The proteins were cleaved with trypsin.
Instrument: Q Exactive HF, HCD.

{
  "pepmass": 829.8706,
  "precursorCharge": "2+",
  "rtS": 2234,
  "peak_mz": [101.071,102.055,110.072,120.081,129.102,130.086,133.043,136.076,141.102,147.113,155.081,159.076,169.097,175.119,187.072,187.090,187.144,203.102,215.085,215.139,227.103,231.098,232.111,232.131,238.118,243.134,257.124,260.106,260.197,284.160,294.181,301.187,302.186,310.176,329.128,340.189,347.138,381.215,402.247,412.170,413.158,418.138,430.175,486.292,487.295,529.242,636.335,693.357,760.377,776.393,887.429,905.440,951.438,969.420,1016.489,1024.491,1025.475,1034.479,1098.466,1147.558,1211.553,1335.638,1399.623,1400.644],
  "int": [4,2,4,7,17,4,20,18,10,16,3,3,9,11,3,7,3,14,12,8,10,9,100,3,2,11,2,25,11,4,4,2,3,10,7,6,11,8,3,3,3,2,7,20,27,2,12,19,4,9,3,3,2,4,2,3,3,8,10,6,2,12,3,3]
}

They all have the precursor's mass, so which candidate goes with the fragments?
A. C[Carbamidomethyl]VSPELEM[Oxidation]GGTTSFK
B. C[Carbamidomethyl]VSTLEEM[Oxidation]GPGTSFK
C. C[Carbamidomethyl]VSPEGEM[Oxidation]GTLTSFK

B, i.e. C[Carbamidomethyl]VSTLEEM[Oxidation]GPGTSFK. Series b and y, matched ions: 6 for A, 9 for B and 6 for C.

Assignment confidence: 0.99
Assigned peaks: 232.111 a2+, 260.106 b2+, 133.043 a1+, 693.357 y7+, 129.102 y1-H2O+, 147.113 y1+, 636.335 y6+, 1335.638 y13-CH4SO+, 347.138 b3+, 243.134 internal LE, 1098.466 y10+, 776.393 y8-CH4SO+, 381.215 y3+, 1034.479 y10-CH4SO+, 215.139 internal TL, 430.175 b4-H2O+, 329.128 b3-H2O+, 120.081 imm F, 1147.558 y11-CH4SO+, 294.181 y2+, 130.086 y1-NH3+, 905.440 y9-CH4SO+, 155.081 internal GP, 187.144 internal TL-CO, 159.076 internal GT, 102.055 imm E, 1211.553 y11+